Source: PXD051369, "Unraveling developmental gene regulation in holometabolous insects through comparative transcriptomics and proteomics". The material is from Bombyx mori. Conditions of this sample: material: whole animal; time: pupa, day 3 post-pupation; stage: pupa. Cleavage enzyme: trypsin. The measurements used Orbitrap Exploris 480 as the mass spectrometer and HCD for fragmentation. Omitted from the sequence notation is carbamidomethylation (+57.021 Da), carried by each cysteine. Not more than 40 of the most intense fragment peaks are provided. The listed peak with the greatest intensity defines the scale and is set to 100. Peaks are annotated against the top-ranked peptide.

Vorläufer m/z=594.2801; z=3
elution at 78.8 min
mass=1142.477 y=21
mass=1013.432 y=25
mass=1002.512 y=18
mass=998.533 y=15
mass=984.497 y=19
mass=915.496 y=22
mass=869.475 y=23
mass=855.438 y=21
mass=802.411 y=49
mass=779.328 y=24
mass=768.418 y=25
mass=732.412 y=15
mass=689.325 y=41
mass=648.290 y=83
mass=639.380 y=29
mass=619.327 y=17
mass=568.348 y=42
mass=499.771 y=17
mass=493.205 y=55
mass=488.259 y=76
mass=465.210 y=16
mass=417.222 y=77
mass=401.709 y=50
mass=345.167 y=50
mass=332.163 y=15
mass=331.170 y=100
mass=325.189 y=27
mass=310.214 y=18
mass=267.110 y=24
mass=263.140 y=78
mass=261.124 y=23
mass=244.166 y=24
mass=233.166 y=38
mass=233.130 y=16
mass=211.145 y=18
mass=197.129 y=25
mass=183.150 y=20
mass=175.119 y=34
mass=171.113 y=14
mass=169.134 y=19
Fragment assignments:
175.119	y1
417.222	y4
488.259	y5
648.290	y6
779.328	y7
1013.432	y9
1142.477	y10
855.438	b7
1002.512	b8
984.497	b8-H2O
233.166	a2
Best hit: LFQLHESFMCAGGQR
Conf.: 0.99
Calculated mass: 1779.8185 Da; Precursor error: -0.0 ppm; Explained intensity: 33%; Source protein: Phenoloxidase-activating factor 2 (A0A8R2M6P2); Position in protein: 342-356; Protein's organism: Bombyx mori